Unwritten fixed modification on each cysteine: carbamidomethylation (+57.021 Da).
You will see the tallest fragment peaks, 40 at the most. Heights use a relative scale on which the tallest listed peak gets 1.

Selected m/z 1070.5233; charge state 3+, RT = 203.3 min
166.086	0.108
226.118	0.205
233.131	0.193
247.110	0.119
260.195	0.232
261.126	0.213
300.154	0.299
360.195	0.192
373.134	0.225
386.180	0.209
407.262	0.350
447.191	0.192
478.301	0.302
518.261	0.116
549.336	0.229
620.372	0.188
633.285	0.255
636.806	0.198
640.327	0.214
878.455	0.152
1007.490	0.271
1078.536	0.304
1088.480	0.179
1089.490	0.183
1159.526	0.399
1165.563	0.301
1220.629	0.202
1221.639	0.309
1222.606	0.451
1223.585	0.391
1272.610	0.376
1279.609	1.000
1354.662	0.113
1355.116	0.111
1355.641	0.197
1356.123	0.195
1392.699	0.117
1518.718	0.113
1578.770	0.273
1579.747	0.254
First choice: LFQEDPQTEAIVM(+15.99)IGEIGGSAEEEAAAFIK - 0.99
Mods: oxidation on M13; Formula: C141H221N33O50S; Share of listed intensity explained: 78%; Taxon: Pseudomonas aeruginosa; Measured neutral mass: 3208.548 Da; Residues the ladder does not order: L1-E4, P6-E9, V12-M13, G15-E16, I29-K30
Fragment annotation: 260.195 -> y2 +IK, 407.262 -> y3 +F, 478.301 -> y4 +A, 549.336 -> y5 +A, 620.372 -> y6 +A, 878.455 -> y8 +EE, 1007.490 -> y9 +E, 1078.536 -> y10 +A, 1165.563 -> y11 +S, 1222.606 -> y12 +G, 1279.609 -> y13 +G, 1392.699 -> y14 +I, 1578.770 -> y16 +GE, 518.261 -> b4, 633.285 -> b5 +D, 1088.480 -> b9, 1159.526 -> b10 +A, 1272.610 -> b11 +I, 1518.718 -> b13 +VM(+15.99), 1354.662 -> b12-NH3, 226.118 -> internal PQ, 233.131 -> internal M(+15.99)I-CO, 247.110 -> internal VM(+15.99), 261.126 -> internal M(+15.99)I, 300.154 -> internal IGE, 360.195 -> internal IVM(+15.99), 373.134 -> internal QED, 447.191 -> internal M(+15.99)IGE, 640.327 -> internal PQTEAI, 1089.490 -> b9 M+1

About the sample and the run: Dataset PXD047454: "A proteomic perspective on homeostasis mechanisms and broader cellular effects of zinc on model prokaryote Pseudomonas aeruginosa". The sample comes from Pseudomonas aeruginosa PAO1. For digestion, trypsin was used. Instrument for these spectra: Q Exactive.